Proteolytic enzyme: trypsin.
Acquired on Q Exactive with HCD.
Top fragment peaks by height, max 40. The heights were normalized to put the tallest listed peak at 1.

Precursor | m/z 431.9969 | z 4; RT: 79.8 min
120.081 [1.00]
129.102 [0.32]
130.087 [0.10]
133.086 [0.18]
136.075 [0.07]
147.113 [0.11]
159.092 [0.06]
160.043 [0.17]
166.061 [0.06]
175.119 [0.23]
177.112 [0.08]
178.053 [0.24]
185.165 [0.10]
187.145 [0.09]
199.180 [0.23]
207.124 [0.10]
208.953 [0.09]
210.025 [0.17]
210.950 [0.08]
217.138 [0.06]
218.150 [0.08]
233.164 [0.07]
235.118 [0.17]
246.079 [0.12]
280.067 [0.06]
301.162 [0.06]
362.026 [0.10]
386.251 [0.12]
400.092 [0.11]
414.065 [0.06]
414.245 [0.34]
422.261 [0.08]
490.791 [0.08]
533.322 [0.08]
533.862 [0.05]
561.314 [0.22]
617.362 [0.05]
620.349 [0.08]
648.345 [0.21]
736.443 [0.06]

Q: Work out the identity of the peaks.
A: imm F (120.08) | y3 3+ (130.09) | y1 (175.12) | internal-PH-CO (207.12) | internal-PH (235.12) | b3 (301.16) | a4 (386.25) | b4 (414.25) | y7 2+ (422.26) | y8 2+ (490.79) | a5 (533.32) | b5 (561.31) | a6 (620.35) | b6 (648.35)

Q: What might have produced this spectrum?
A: {"RGSIFSPHTILQGRR": 0.99}

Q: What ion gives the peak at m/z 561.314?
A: What appears at m/z 561.314 is b5, namely the first 5 residues (RGSIF), charge 1+.